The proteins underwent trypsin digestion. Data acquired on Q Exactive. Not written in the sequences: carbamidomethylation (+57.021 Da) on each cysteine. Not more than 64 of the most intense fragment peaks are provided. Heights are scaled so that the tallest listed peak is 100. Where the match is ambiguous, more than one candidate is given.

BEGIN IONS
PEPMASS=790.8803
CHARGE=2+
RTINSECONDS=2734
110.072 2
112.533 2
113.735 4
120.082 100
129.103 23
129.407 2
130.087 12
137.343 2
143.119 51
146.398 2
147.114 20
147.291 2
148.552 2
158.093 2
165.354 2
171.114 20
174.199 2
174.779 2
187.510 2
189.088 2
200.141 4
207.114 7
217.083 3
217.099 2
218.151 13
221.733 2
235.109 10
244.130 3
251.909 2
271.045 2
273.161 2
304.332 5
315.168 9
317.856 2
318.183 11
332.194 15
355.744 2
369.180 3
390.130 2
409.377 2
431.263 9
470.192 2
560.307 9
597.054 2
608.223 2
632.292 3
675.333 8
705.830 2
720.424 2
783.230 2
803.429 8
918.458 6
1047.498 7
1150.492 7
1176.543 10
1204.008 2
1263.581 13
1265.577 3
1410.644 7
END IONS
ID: GIFSEEDKDEVNAK
Confidence: 90%
Mods: none
Calculated monoisotopic mass: 1579.7366 Da
Precursor neutral mass: 1579.746 Da
Residues the ladder does not order: G1-I2
Peak identities: {"147.114": "y1", "218.151": "y2", "332.194": "y3", "431.263": "y4", "560.307": "y5", "675.333": "y6", "803.429": "y7", "918.458": "y8", "1047.498": "y9", "1176.543": "y10", "1263.581": "y11", "632.292": "y11(2+)", "1410.644": "y12", "705.830": "y12(2+)", "171.114": "b2", "318.183": "b3", "1150.492": "b10", "129.103": "y1-H2O", "130.087": "y1-NH3", "200.141": "y2-H2O", "315.168": "y3-NH3", "143.119": "a2", "189.088": "int SE-CO", "207.114": "int FS-CO", "217.083": "int SE", "217.099": "int FS-H2O", "235.109": "int FS", "244.130": "int DK", "120.082": "F immonium"}